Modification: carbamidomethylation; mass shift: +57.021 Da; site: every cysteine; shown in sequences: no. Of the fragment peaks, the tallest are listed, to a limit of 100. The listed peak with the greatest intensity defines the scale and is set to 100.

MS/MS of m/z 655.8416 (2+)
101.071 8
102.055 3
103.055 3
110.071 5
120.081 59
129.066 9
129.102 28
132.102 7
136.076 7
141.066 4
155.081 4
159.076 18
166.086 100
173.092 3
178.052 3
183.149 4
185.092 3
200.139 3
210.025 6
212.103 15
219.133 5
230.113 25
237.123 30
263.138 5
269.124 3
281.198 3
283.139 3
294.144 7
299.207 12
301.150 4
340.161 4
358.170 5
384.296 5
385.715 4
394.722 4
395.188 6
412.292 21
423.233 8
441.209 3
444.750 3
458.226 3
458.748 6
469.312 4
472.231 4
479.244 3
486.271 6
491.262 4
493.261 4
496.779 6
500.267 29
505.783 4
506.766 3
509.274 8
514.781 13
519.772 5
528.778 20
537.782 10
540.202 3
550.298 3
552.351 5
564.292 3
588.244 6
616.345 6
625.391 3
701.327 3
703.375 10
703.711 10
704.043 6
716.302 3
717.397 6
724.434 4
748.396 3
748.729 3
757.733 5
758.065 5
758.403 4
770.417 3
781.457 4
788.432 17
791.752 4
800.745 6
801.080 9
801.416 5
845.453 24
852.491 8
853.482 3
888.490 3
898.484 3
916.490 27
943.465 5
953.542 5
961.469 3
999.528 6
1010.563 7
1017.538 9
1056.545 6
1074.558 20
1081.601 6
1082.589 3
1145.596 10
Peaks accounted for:
* 166.086 = y1 +F
* 237.123 = y2 +A
* 294.144 = y3 +G
* 395.188 = y4 +T
* 200.139 = b2 +KA
* 299.207 = b3 +V
* 412.292 = b4 +I
* 469.312 = b5 +G
* 616.345 = b6 +M(+15.99)
* 717.397 = b7 +T
* 788.432 = b8 +A
* 394.722 = b8++
* 845.453 = b9 +G
* 423.233 = b9++
* 916.490 = b10 +A
* 458.748 = b10++
* 1017.538 = b11 +T
* 509.274 = b11++
* 1074.558 = b12 +G
* 537.782 = b12++
* 1145.596 = b13 +A
* 281.198 = b3-H2O
* 552.351 = b6-CH4SO
* 724.434 = b8-CH4SO
* 770.417 = b8-H2O
* 385.715 = b8-H2O++
* 781.457 = b9-CH4SO
* 852.491 = b10-CH4SO
* 898.484 = b10-H2O
* 953.542 = b11-CH4SO
* 999.528 = b11-H2O
* 500.267 = b11-H2O++
* 1010.563 = b12-CH4SO
* 1056.545 = b12-H2O
* 528.778 = b12-H2O++
* 1081.601 = b13-CH4SO
* 564.292 = b13-H2O++
* 384.296 = a4
* 888.490 = a10
* 101.071 = AG-CO internal
* 129.066 = AG internal
* 141.066 = TG-H2O internal
* 155.081 = TA-H2O internal
* 159.076 = TG internal
* 173.092 = TA internal
* 212.103 = TAG-H2O internal
* 230.113 = TAG internal
* 301.150 = TAGA internal
* 120.081 = imm. F
Putative peptide: KAVIGM(+15.99)TAGATGAF
Estimated probability: 0.99
Mods: oxidation on M6; Chemical formula: C57H95N15O18S; Calculated monoisotopic mass: 1309.6700 Da; Precursor mass error: -1.0 ppm; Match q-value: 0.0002; Protein match: Mitochondrial 2-oxoglutarate/malate carrier protein (SLC25A11, Q02978); Protein positions: 122-135; Protein's organism: Homo sapiens; Neutral mass: 1309.669 Da; Residues the ladder does not order: K1-A2

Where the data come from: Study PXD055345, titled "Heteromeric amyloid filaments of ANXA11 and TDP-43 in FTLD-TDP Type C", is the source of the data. The biological material was derived from Homo sapiens. Sample conditions: material: prefrontal cortex, sarkosyl-insoluble filament extract; clinical group: FTLD-TDP type C; extract: sarkosyl-insoluble, chymotrypsin digest; fraction: 3. Cleaved with chymotrypsin. MS/MS on Q Exactive Plus, fragmentation by HCD.